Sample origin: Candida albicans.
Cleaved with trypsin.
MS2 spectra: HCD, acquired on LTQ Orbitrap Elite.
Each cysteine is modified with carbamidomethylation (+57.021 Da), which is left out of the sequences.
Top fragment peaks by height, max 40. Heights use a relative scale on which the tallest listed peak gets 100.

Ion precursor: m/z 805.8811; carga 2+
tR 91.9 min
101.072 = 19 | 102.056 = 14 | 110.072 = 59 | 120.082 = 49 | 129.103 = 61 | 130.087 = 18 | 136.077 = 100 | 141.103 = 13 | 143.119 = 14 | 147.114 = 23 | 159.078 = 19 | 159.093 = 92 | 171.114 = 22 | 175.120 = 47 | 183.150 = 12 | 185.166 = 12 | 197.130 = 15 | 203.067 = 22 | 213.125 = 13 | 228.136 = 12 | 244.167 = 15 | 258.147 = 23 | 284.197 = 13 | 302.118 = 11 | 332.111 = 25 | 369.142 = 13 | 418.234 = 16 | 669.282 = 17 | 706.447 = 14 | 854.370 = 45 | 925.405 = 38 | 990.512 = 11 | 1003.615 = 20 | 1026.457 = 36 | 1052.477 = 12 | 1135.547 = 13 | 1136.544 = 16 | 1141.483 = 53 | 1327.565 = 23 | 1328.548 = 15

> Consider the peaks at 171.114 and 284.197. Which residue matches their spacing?
Here the gap is 113.083, a match for leucine or isoleucine (L/I) with its residue mass of 113.084.

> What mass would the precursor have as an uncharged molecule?
The expression (m/z − 1.00728) × 2 evaluates to 1609.748 Da.

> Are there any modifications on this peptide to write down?
None to report.

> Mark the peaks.
y_1	175.120
y_5	669.282
y_7	854.370
y_8	925.405
y_9	1026.457
y_10	1141.483
y_11	1327.565
b_2	171.114
b_3	284.197
a_2	143.119
int(WD)	302.118
Imm-Q	101.072
Imm-E	102.056
Imm-Y	136.077
Imm-W	159.093

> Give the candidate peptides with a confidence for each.
LGLWDTAGQSEYDR
Est. probability: 0.99

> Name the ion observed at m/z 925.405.
m/z 925.405 is due to y_8, that is, the last 8 residues (AGQSEYDR), charge 1+.

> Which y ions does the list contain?
y1, y5, y7, y8, y9, y10 and y11.

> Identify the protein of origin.
Rho family GTPase (RAC1, A0A1D8PDV5), residues 53 to 66.

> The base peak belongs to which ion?
m/z 136.077 is Imm-Y: the immonium ion of tyrosine.